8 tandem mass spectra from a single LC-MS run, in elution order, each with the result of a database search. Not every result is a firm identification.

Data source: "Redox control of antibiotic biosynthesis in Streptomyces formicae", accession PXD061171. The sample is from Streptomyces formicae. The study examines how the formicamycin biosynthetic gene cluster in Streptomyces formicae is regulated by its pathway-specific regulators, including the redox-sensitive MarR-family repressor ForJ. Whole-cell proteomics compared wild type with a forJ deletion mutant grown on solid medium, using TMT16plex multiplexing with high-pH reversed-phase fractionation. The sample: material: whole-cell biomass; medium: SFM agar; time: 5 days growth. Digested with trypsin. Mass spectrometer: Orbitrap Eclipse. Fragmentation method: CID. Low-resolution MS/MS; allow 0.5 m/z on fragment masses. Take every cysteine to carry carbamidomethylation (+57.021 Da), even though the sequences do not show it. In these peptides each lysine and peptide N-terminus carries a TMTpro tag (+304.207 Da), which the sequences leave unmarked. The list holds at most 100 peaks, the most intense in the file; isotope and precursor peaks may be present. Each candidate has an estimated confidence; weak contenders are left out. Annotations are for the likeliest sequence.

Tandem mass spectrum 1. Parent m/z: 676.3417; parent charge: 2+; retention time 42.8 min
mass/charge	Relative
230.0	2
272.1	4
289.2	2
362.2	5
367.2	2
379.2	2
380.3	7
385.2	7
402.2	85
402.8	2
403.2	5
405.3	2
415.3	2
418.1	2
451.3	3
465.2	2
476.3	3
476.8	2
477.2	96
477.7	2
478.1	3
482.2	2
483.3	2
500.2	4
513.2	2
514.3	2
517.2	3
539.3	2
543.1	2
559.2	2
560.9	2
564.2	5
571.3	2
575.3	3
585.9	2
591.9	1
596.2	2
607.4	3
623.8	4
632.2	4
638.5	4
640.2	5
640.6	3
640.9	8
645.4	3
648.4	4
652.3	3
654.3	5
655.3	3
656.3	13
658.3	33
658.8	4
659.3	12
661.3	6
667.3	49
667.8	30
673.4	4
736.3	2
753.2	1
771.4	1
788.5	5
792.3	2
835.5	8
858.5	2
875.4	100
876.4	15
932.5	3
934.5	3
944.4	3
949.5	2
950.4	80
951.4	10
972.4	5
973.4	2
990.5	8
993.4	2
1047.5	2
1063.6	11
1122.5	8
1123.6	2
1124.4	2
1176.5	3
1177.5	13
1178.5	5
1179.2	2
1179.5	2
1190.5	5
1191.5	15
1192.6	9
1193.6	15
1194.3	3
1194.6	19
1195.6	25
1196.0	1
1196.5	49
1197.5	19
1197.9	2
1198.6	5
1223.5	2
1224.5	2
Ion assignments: 289.2 y2, 402.2 y3, 517.2 y4, 673.4 y6, 788.5 y7, 875.4 y8, 990.5 y9, 362.2 b1, 477.2 b2, 564.2 b3, 736.3 b5, 835.5 b6, 950.4 b7, 1063.6 b8, 1177.5 b9, 272.1 y2-NH3, 500.2 y4-NH3, 656.3 y6-NH3, 972.4 y9-H2O, 661.3 b4-H2O, 932.5 b7-H2O, 667.3 parent-H2O 2+, 876.4 y8 M+1, 951.4 b7 M+1, 1178.5 b9 M+1
Candidate peptides:
  GN[Deamidated]SDGVDINR - 99%
Mods: deamidation on N2
Chemical formula: C48[13C]7H91N15[15N]2O22
Theoretical neutral mass: 1350.6700 Da
Share of listed intensity explained: 57%
Taxon: Streptomyces formicae

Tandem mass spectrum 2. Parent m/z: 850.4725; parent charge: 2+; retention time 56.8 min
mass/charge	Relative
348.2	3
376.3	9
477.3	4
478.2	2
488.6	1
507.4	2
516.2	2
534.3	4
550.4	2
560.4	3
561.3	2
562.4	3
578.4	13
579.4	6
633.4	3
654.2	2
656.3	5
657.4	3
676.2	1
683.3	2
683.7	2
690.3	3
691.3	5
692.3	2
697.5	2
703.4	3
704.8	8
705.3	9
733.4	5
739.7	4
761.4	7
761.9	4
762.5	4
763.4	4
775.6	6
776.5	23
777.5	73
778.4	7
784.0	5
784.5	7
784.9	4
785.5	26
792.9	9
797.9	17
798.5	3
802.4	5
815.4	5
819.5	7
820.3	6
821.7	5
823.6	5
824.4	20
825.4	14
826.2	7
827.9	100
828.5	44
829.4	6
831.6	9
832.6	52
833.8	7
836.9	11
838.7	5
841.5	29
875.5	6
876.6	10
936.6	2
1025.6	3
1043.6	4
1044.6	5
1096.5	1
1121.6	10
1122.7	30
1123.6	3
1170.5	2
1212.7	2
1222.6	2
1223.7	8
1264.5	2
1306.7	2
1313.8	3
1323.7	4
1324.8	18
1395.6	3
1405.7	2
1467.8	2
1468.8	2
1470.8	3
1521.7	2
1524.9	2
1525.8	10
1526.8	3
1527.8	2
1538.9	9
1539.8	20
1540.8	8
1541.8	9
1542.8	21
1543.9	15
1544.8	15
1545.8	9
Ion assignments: 656.3 y6, 824.4 y8, 1121.6 y11, 1323.7 y13, 376.3 b1, 477.3 b2, 578.4 b3, 875.5 b6, 1043.6 b8, 1524.9 b13, 560.4 b3-H2O, 1025.6 b8-H2O, 1122.7 b9-H2O, 348.2 a1, 478.2 b2 M+1, 579.4 b3 M+1, 1123.6 b9-H2O M+1
Candidate peptides:
  ATTPSIPAPATPDR picked at isotope +1 - 85%
Mods: only the fixed ones
Chemical formula: C68[13C]7H124N18[15N]2O24
Theoretical neutral mass: 1697.9273 Da
Share of listed intensity explained: 14%
Taxon: Streptomyces formicae

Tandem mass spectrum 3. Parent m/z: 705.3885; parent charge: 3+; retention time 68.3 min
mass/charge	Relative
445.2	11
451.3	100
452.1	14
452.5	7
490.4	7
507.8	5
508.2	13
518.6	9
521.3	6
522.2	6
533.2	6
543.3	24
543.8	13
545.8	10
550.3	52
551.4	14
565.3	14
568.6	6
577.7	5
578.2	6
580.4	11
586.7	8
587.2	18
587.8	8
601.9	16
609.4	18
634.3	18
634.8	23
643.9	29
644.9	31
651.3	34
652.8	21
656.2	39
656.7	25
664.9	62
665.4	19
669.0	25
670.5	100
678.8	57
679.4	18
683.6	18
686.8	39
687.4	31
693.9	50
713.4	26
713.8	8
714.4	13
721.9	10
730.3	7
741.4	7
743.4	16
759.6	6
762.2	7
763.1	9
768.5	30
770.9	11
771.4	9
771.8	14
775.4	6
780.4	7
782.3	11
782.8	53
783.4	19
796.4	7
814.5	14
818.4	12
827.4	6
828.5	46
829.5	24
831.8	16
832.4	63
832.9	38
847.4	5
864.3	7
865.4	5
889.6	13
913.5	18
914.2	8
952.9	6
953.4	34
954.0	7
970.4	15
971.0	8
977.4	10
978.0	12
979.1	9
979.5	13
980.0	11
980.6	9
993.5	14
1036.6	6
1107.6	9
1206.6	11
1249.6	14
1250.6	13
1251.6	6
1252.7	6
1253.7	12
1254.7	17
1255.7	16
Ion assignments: 550.3 y4, 651.3 y5, 543.8 b4 2+, 1249.6 b5, 782.8 b8 2+, 533.2 y4-NH3, 634.3 y5-NH3, 565.3 b2-H2O, 644.9 b6-H2O 2+, 551.4 y4 M+1, 1250.6 b5 M+1
Candidate peptides:
  FMKAYGRTYDPR picked at isotope +1 - 40%

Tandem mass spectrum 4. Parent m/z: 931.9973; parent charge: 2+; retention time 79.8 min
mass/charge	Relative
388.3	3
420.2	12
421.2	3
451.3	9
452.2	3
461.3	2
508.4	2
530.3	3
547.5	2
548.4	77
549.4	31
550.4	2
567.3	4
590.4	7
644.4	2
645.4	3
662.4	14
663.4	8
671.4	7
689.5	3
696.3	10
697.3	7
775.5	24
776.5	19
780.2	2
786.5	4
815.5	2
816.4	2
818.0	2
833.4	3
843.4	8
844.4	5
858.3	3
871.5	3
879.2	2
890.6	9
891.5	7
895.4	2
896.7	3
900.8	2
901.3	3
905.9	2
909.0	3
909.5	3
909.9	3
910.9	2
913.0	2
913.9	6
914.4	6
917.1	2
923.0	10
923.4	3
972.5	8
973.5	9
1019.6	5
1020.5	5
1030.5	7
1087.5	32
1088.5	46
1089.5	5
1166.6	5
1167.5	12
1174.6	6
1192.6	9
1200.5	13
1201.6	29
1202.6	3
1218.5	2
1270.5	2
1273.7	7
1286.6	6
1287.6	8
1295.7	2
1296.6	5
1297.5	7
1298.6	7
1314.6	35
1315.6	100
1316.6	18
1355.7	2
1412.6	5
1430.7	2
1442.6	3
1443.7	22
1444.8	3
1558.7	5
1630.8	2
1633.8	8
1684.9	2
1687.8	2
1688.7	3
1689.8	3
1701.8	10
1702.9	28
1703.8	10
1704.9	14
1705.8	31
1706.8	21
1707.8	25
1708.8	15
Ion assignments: 451.3 y1, 548.4 y2, 662.4 y3, 775.5 y4, 890.6 y5, 1019.6 y6, 1166.6 y7, 1295.7 y8, 420.2 b1, 567.3 b2, 696.3 b3, 843.4 b4, 972.5 b5, 1087.5 b6, 1200.5 b7, 1314.6 b8, 530.3 y2-H2O, 644.4 y3-H2O, 645.4 y3-NH3, 1296.6 b8-H2O, 1297.5 b8-NH3, 815.5 a4, 1286.6 a8, 421.2 b1 M+1, 452.2 y1 M+1, 549.4 y2 M+1, 663.4 y3 M+1, 844.4 b4 M+1
Candidate peptides:
  DFEFEDLNPK picked at isotope +1 - 99%
Mods: only the fixed ones
Chemical formula: C73[13C]14H130N14[15N]4O26
Theoretical neutral mass: 1860.9755 Da
Share of listed intensity explained: 36%
Taxon: Streptomyces formicae

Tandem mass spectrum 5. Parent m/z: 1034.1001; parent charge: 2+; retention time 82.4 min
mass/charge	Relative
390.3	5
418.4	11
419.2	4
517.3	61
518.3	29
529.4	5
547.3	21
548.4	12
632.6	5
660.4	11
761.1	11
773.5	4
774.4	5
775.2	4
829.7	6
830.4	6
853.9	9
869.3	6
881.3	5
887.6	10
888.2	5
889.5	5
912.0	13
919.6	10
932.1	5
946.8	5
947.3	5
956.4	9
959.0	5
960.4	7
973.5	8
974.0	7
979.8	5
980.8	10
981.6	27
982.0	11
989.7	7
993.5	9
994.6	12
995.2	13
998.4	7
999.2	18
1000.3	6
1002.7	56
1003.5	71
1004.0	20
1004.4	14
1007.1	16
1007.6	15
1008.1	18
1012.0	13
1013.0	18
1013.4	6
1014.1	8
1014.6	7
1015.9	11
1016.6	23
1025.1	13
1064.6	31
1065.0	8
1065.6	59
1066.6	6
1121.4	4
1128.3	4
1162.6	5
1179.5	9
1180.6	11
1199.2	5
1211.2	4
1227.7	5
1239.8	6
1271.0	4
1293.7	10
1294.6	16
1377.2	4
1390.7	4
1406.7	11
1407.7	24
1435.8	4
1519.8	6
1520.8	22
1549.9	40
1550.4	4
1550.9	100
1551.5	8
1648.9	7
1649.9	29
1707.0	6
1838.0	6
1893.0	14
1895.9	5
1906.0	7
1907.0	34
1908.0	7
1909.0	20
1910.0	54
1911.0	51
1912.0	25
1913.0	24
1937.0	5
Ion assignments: 517.3 y4, 1064.6 y6, 1179.5 y7, 1293.7 y8, 1406.7 y9, 1519.8 y10, 1648.9 y11, 418.4 b1, 547.3 b2, 660.4 b3, 773.5 b4, 887.6 b5, 1002.7 b6, 1549.9 b8, 1162.6 y7-NH3, 529.4 b2-H2O, 390.3 a1, 632.6 a3
Candidate peptides:
  LEILNDKDGVWR picked at isotope +1 - 50%
  LEILN[Deamidated]DKDGVWR - 45%
Deamidation and a 13C precursor both add about 1 Da.

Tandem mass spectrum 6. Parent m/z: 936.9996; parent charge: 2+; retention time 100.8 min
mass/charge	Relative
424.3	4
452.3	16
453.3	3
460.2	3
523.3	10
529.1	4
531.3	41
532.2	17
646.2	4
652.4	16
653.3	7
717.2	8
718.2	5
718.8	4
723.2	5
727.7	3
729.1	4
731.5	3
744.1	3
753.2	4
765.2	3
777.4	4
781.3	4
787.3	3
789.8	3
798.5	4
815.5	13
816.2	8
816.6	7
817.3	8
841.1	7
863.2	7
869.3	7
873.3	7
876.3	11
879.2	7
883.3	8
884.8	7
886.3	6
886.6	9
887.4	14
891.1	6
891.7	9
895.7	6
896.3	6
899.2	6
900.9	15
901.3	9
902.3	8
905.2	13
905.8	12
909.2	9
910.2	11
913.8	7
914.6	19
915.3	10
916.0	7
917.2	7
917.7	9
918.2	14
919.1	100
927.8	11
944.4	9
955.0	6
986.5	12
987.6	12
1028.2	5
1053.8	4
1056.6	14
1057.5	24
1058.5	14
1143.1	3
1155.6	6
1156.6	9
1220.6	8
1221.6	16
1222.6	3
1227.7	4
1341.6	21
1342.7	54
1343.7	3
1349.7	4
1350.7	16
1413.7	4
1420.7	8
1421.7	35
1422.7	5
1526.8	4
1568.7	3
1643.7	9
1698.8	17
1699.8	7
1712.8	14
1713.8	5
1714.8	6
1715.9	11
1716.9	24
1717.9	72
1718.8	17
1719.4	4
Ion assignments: 460.2 y4, 531.3 y5, 646.2 y6, 717.2 y7, 986.5 y10, 1057.5 y11, 1220.6 y12, 1349.7 y13, 1420.7 y14, 452.3 b1, 523.3 b2, 652.4 b3, 815.5 b4, 1056.6 b7, 1155.6 b8, 1341.6 b10, 424.3 a1, 787.3 a4, 453.3 b1 M+1, 532.2 y5 M+1, 653.3 b3 M+1, 1058.5 y11 M+1
Candidate peptides:
  FAEYAGIVADALGDR picked at isotope +1 - 99%
Mods: only the fixed ones
Chemical formula: C78[13C]7H131N19[15N]2O26
Theoretical neutral mass: 1870.9750 Da
Share of listed intensity explained: 23%
Taxon: Streptomyces formicae

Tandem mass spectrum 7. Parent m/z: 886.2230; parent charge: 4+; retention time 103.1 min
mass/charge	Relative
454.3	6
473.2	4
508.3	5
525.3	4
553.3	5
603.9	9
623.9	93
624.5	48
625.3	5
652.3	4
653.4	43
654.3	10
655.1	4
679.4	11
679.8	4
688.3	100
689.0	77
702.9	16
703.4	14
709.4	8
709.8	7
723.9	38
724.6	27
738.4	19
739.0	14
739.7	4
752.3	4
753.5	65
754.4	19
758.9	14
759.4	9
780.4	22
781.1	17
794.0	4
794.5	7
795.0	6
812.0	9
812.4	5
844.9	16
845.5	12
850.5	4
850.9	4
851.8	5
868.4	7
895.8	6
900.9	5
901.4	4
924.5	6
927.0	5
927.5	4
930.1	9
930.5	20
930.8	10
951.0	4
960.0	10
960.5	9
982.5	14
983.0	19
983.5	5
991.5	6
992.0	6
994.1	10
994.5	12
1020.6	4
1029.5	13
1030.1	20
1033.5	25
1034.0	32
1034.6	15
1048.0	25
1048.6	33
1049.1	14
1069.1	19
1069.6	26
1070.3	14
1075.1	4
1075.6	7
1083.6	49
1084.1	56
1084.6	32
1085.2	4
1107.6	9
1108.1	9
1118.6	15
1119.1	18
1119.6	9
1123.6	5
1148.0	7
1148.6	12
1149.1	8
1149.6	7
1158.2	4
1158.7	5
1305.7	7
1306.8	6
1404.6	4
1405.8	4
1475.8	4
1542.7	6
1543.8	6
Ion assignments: 473.2 y5, 623.9 y9 2+, 688.3 y10 2+, 723.9 y11 2+, 780.4 y12 2+, 844.9 y13 2+, 960.0 y15 2+, 1033.5 y16 2+, 1069.1 y17 2+, 1119.1 y18 2+, 930.5 y24 3+, 753.5 b4, 850.5 b5, 1020.6 b7, 1305.7 b10, 653.4 b10 2+, 1404.6 b11, 1475.8 b12, 927.0 b15 2+, 991.5 b16 2+, 1048.0 b17 2+, 1083.6 b18 2+, 1148.6 b19 2+, 982.5 b16-H2O 2+, 754.4 b4 M+1, 1306.8 b10 M+1, 1405.8 b11 M+1
Candidate peptides:
  SDFVPGLEGVVAFETEIAEPDKEGGALR picked at isotope +1 - 99%
Mods: only the fixed ones
Chemical formula: C146[13C]14H252N34[15N]4O51
Theoretical neutral mass: 3539.8645 Da
Share of listed intensity explained: 42%
Taxon: Streptomyces formicae

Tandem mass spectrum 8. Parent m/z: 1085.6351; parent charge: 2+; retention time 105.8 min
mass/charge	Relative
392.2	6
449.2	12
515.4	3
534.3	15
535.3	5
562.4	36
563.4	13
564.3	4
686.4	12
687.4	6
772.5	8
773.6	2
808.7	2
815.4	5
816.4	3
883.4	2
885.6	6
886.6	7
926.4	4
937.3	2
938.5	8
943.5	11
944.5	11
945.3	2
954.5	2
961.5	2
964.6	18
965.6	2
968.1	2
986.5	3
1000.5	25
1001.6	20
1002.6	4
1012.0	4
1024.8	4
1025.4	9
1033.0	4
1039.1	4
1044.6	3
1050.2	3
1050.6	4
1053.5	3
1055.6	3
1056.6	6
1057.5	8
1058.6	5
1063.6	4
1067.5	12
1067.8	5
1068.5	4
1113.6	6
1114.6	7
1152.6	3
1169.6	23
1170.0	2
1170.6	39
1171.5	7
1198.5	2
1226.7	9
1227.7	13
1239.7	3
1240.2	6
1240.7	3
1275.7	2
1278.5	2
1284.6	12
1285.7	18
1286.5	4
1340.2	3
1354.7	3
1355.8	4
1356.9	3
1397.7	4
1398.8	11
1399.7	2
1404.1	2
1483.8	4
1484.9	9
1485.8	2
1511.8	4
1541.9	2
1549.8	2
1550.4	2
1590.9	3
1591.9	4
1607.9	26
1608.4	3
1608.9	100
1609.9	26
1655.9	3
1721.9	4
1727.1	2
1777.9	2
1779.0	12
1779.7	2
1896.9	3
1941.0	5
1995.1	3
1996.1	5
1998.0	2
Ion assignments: 515.4 y5, 686.4 y7, 815.4 y8, 944.5 y9, 1057.5 y10, 1170.6 y11, 1285.7 y12, 1398.8 y13, 1511.8 y14, 1608.9 y15, 1721.9 y16, 1779.0 y17, 392.2 b1, 449.2 b2, 562.4 b3, 772.5 b5, 885.6 b6, 1000.5 b7, 1113.6 b8, 1226.7 b9, 1355.8 b10, 1484.9 b11, 1541.9 b12, 1655.9 b13, 1727.1 b14, 1996.1 b17, 926.4 y9-H2O, 1152.6 y11-H2O, 1590.9 y15-H2O, 1591.9 y15-NH3, 534.3 a3, 563.4 b3 M+1, 687.4 y7 M+1, 773.6 b5 M+1, 816.4 y8 M+1, 945.3 y9 M+1, 1001.6 b7 M+1, 1058.6 y10 M+1, 1171.5 y11 M+1, 1286.5 y12 M+1, 1356.9 b10 M+1, 1399.7 y13 M+1, 1485.8 b11 M+1, 1609.9 y15 M+1
Candidate peptides:
  SGLPLLDLIQ[Deamidated]EGNAGLVR - 80%
  SGLPLLDLIQEGN[Deamidated]AGLVR - 5%